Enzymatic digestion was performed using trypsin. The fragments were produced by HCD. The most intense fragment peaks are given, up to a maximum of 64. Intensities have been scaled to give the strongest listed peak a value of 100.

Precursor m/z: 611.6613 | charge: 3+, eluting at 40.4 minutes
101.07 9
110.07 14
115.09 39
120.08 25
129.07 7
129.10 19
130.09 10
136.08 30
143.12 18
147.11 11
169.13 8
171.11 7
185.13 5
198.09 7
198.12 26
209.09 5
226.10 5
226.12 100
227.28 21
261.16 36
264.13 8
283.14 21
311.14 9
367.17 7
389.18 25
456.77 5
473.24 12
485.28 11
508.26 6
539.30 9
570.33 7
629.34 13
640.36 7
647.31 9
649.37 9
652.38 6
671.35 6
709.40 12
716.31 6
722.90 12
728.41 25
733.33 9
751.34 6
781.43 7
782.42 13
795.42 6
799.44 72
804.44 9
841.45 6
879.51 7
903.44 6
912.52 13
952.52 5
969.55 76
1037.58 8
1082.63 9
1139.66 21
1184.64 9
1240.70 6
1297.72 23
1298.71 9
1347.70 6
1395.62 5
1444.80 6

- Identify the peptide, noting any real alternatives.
  PQYFGTGLGIAVRPDNK
How sure: 0.99

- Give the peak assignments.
  101.07 [imm. Q], 120.08 [imm. F], 129.10 [y1-H2O+], 130.09 [y1-NH3+], 136.08 [imm. Y], 143.12 [internal GL-CO], 147.11 [y1+], 171.11 [internal GL], 185.13 [internal IA], 198.12 [a2+], 209.09 [b2-NH3+], 226.12 [b2+], 261.16 [y2+], 283.14 [internal YF-CO], 311.14 [internal YF], 389.18 [b3+], 456.77 [y8++], 473.24 [y4+], 485.28 [y9++], 570.33 [y11++], 629.34 [y5+], 640.36 [y13-H2O++], 649.37 [y13++], 722.90 [y14++], 728.41 [y6+], 733.33 [b7-H2O+], 751.34 [b7+], 781.43 [y7-H2O+], 782.42 [y7-NH3+], 799.44 [y7+], 804.44 [y15++], 903.44 [b9-H2O+], 912.52 [y8+], 952.52 [y9-NH3+], 969.55 [y9+], 1082.63 [y10+], 1139.66 [y11+], 1240.70 [y12+], 1297.72 [y13+], 1444.80 [y14+]

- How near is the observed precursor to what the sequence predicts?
  The error is +2.2 ppm, given a calculated m/z of 611.6600.

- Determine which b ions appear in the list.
  b2, b3 and b7.

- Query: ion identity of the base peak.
  The ion at m/z 226.12 is b2+, corresponding to the first 2 residues (PQ), charge 1+.

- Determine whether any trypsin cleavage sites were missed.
  Zero missed sites.